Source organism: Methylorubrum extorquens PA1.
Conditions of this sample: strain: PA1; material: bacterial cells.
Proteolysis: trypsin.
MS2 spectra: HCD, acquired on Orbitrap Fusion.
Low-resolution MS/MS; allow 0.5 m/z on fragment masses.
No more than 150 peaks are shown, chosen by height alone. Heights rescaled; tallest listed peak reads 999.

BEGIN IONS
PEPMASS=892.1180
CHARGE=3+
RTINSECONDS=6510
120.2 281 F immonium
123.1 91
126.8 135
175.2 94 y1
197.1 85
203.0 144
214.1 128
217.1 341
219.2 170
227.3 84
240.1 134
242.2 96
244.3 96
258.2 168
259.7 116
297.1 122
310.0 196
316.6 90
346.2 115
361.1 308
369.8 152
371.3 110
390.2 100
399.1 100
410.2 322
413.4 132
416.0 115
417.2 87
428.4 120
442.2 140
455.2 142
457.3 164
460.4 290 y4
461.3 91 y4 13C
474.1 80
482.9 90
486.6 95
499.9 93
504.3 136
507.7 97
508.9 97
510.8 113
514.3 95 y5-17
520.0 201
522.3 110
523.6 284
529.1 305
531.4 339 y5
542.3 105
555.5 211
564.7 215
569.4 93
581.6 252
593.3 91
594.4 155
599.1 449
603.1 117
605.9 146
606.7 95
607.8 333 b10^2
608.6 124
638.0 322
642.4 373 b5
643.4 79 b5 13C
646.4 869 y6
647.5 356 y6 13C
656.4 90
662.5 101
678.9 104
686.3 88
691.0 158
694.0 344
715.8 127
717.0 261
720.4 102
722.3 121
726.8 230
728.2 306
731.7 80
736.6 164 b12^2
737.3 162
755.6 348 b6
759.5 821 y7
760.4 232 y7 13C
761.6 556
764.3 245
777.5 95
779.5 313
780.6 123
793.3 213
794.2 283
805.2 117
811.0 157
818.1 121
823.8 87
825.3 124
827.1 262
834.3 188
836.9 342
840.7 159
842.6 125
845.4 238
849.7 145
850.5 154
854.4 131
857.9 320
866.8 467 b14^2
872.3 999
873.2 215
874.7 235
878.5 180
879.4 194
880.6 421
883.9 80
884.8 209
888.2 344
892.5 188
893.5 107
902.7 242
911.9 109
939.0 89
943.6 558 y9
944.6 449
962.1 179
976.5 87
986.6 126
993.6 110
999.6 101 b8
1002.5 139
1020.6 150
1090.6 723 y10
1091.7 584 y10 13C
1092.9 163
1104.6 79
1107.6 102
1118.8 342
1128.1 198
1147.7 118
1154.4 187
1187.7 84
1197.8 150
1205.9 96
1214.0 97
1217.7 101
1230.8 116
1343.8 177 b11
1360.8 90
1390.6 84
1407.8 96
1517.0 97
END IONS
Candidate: DYHLLLDEQSEQIFAIIDAVGER
Confidence: 0.99
Next best: none
Formula: C119H184N30O40
Share of listed intensity explained: 25%
Bond coverage: 13 of 22
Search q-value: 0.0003
Precursor neutral mass: 2673.332 Da
Order not shown by the fragments: D1-L5, D7-E8, Q9-S10, A15-I16, V20-E22